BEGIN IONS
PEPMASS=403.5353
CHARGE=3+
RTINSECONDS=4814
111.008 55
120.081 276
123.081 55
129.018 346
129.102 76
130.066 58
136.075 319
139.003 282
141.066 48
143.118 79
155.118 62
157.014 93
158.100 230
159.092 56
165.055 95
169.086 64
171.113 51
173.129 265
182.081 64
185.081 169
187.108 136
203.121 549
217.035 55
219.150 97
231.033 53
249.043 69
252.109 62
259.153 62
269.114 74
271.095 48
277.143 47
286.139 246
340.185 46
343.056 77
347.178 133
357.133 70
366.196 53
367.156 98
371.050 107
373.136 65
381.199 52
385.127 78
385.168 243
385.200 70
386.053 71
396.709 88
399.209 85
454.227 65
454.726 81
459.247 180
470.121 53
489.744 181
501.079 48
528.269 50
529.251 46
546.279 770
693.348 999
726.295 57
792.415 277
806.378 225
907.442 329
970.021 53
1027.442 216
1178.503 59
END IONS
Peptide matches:
1) MVADVFSHRF (very high)
Modifications: none | Chemical formula: C55H81N15O14S | Monoisotopic mass: 1207.5808 Da | Mass error: +2.7 ppm | Intensity explained: 47% | Bond coverage: 6 of 9 | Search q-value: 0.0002 | Protein match: Ubiquitin carboxyl-terminal hydrolase 11 (USP11, P51784) | Protein positions: 541-550 | Precursor neutral mass: 1207.584 Da | Residues the ladder does not order: M1-V2, H8-F10
Peak labels: 693.348 = y5, 546.279 = y4, 203.121 = a2, 907.442 = y7, 792.415 = y6, 120.081 = immonium F, 286.139 = int. VAD, 489.744 = y8++, 459.247 = y3, 347.178 = y5++, 396.709 = y6++, 143.118 = int. VA-CO, 454.227 = y7++, 381.199 = int. SHR, 171.113 = int. VA, 528.269 = y4-H2O, 529.251 = y4-NH3

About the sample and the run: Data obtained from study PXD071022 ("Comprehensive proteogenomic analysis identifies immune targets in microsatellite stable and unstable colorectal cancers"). The sample comes from Homo sapiens. HLA class I immunopeptidomics of primary colorectal tumours was combined with matched RNA-seq. The aim was to find tumour-associated and aberrantly expressed tumour-specific antigens, and to test whether microsatellite-stable tumours are antigen poor compared with microsatellite-unstable ones. Each tumour gave one immunoprecipitation, injected twice. Recorded for this sample: material: primary tumor tissue (colon); clinical group: colorectal adenocarcinoma; extract: HLA class I peptides (W6/32 immunoprecipitation). A protease was not used on the sample before the peptides were measured. Analysis was carried out on Orbitrap Ascend.